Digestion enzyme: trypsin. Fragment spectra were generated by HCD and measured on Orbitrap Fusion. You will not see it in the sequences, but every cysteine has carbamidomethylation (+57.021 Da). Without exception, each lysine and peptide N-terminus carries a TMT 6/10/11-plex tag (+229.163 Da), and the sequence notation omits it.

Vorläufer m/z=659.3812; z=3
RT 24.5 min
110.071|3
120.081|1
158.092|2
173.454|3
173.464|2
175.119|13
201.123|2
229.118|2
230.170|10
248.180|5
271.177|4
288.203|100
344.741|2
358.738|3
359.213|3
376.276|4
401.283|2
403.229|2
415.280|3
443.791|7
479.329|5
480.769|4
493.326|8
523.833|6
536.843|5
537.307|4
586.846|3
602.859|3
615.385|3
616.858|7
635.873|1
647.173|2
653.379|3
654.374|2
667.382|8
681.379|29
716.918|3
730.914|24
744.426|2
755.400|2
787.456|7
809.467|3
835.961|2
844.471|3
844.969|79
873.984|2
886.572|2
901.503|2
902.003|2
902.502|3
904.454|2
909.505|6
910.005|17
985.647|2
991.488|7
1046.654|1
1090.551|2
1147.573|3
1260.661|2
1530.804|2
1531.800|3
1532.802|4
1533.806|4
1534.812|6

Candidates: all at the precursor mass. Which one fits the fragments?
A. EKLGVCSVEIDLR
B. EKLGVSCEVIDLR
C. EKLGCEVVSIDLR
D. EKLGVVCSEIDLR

It is B, EKLGVSCEVIDLR. b and y ions that find a matching peak: 21 for A, 25 for B, 16 for C and 19 for D.

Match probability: 0.99
Explained peaks: {"y1-NH3": 158.092, "y1": 175.119, "int(EV-CO)": 201.123, "int(EV)": 229.118, "whole tag": 230.170, "y2-NH3": 271.177, "y2": 288.203, "b2^2+": 358.738, "b1": 359.213, "y3": 403.229, "b3^2+": 415.280, "b4^2+": 443.791, "b5^2+": 493.326, "b6^2+": 536.843, "y5": 615.385, "b7^2+": 616.858, "prec-H2O^3+": 653.379, "b8^2+": 681.379, "b9^2+": 730.914, "y6": 744.426, "b10^2+": 787.456, "y12^2+": 809.467, "b11-H2O^2+": 835.961, "b11^2+": 844.969, "b4": 886.572, "b12^2+": 901.503, "b12^2+ isotope": 902.003, "b12^2+ 2nd isotope": 902.502, "y7": 904.454, "b5": 985.647, "y8": 991.488, "y9": 1090.551, "y10": 1147.573, "y11": 1260.661}